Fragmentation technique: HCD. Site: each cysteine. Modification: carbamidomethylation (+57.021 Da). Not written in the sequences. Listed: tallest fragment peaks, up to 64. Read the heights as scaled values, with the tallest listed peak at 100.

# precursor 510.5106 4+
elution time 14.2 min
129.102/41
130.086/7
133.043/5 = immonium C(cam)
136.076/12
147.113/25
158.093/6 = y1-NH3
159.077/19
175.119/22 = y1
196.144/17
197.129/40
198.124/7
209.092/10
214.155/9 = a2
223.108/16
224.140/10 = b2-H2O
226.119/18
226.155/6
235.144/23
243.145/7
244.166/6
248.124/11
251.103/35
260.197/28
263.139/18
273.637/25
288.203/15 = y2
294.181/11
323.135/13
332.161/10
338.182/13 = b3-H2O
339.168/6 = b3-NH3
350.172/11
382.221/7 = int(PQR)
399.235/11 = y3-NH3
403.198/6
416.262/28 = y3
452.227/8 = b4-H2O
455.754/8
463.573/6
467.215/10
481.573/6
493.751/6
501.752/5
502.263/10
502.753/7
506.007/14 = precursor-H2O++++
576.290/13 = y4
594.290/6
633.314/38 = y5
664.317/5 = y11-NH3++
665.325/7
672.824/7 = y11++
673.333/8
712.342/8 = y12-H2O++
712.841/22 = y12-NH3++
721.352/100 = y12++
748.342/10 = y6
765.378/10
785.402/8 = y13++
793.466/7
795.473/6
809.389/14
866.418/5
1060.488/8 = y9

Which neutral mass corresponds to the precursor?
Using (m/z − 1.00728) × 4, the mass is 2038.013 Da.

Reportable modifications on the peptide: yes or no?
Yes, the following: deamidation on N12.

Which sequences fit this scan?
#1 QLNNKPQRPSQN[+0.9840]GCQIR (very high)

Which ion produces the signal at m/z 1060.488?
The signal at m/z 1060.488 corresponds to y9, namely the last 9 residues (PSQNGCQIR), charge 1+.

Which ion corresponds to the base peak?
What appears at m/z 721.352 is y12++, namely the last 12 residues (PQRPSQNGCQIR), charge 2+.